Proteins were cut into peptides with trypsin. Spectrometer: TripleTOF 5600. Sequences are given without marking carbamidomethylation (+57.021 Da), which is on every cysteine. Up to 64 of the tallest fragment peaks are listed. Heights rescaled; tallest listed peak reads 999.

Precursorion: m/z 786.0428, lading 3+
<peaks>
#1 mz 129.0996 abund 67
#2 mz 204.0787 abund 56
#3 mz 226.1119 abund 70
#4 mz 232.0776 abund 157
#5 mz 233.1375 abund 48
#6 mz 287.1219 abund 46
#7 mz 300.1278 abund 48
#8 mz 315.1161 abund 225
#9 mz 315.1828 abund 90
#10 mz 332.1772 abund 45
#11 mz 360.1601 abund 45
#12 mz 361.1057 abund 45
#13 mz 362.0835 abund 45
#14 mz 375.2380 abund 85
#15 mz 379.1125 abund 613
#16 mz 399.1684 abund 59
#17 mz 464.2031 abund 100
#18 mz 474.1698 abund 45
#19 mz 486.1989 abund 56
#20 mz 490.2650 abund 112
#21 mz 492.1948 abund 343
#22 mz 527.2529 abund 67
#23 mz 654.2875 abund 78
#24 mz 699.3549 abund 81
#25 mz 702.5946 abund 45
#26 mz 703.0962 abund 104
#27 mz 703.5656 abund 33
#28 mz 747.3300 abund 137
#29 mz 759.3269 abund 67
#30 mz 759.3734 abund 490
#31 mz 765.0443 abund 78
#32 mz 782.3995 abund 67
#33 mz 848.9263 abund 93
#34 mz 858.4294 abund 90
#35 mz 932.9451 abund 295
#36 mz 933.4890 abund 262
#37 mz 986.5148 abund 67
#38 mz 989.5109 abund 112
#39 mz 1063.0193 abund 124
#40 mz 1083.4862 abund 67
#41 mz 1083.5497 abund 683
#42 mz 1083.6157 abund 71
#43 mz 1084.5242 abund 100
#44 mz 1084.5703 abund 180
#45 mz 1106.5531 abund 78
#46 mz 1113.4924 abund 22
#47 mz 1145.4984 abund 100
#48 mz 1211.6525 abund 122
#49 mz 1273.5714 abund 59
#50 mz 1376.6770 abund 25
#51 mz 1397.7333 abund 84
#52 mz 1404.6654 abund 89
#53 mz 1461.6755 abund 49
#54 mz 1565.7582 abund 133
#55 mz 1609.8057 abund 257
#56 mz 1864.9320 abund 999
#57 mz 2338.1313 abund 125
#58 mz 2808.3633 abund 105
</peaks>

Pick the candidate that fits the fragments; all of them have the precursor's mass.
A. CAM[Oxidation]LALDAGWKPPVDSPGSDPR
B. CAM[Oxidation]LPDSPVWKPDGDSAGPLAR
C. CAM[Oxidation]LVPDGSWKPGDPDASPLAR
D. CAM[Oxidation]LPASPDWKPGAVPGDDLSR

The answer is D, CAM[Oxidation]LPASPDWKPGAVPGDDLSR. Matched b and y ion counts: 8 for A, 7 for B, 7 for C and 19 for D.

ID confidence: 99%
Peak identities: 204.0787 -> a(2) | 232.0776 -> b(2) | 315.1161 -> b(3)-CH4SO | 315.1828 -> internal WK | 361.1057 -> b(3)-H2O | 375.2380 -> y(3) | 379.1125 -> b(3) | 399.1684 -> internal PDW | 464.2031 -> a(4) | 486.1989 -> internal SPDW | 490.2650 -> y(4) | 492.1948 -> b(4) | 654.2875 -> internal PASPDW | 699.3549 -> y(13)^2+ | 747.3300 -> b(7) | 759.3734 -> y(7) | 848.9263 -> y(16)^2+ | 858.4294 -> y(8) | 932.9451 -> y(18)^2+ | 986.5148 -> y(10) | 989.5109 -> y(19)^2+ | 1063.0193 -> y(20)^2+ | 1083.5497 -> y(11) | 1145.4984 -> b(10) | 1211.6525 -> y(12) | 1273.5714 -> b(11) | 1397.7333 -> y(13) | 1609.8057 -> y(15) | 1864.9320 -> y(18)